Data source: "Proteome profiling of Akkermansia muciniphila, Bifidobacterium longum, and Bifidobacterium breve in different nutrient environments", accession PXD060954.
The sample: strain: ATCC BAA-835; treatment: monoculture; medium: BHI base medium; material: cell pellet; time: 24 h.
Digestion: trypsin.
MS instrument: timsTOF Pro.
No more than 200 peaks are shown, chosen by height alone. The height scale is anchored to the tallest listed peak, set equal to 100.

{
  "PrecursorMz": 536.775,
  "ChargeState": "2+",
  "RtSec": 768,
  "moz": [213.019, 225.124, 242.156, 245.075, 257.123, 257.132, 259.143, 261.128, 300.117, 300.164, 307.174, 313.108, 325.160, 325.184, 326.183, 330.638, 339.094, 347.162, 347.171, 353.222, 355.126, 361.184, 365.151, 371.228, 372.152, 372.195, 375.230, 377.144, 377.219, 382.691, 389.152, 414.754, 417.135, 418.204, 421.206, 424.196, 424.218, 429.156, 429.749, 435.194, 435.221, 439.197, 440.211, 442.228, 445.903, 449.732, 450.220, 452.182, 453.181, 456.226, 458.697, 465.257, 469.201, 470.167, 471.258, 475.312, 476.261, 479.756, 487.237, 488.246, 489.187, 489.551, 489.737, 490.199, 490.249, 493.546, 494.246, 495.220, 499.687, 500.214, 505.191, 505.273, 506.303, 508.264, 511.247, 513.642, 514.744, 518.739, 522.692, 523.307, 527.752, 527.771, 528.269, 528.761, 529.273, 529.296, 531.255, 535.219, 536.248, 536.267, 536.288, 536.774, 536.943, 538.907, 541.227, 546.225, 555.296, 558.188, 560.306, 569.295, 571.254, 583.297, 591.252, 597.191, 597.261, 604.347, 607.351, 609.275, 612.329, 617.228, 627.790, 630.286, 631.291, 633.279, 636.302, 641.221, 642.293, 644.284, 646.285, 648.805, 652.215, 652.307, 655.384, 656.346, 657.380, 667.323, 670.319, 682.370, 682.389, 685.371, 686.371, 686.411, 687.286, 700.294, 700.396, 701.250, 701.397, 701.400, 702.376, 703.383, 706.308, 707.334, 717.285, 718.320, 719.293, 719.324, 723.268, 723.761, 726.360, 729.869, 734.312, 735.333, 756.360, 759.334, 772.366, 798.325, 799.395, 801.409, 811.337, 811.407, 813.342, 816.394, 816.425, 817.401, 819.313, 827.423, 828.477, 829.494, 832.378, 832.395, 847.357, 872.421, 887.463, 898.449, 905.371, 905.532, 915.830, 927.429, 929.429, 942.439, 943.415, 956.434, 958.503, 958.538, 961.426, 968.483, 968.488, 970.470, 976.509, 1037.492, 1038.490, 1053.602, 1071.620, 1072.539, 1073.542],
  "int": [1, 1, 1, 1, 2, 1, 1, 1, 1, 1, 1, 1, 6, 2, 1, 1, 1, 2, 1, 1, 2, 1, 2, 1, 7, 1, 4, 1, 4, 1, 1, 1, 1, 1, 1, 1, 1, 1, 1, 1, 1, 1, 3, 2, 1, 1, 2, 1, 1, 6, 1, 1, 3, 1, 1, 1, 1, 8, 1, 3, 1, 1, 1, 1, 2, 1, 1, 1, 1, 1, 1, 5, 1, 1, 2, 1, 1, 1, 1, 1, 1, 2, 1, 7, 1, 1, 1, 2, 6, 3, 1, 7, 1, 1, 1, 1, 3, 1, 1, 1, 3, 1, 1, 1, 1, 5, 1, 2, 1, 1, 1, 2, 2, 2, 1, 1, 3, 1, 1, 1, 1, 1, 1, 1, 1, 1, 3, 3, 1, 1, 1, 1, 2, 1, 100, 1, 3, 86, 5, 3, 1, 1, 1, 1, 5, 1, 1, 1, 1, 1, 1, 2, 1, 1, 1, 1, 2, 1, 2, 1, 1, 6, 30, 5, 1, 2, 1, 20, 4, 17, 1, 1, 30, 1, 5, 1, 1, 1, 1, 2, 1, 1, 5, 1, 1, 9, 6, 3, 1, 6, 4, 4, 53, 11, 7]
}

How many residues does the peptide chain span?
10 residues.

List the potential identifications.
NAADPVQMVK
Confidence: 0.99

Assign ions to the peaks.
257.123 b3; 325.184 internal-PVQ; 355.126 b4-NH3; 372.152 b4; 377.219 y3; 440.211 internal-DPVQ; 452.182 b5-NH3; 456.226 internal-PVQM; 469.201 b5; 479.756 y9 2+; 488.246 y4-NH3; 505.273 y4; 527.771 precursor-H2O 2+; 528.269 precursor-H2O 2+ iso1; 536.774 precursor 2+; 555.296 internal-PVQMV; 604.347 y5; 799.395 y7-NH3; 816.425 y7; 887.463 y8; 958.503 y9; 1072.539 precursor; 1073.542 precursor iso1

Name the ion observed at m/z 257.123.
The ion observed at m/z 257.123 is b3. It represents the first 3 residues (NAA), charge 1+.

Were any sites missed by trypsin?
Zero.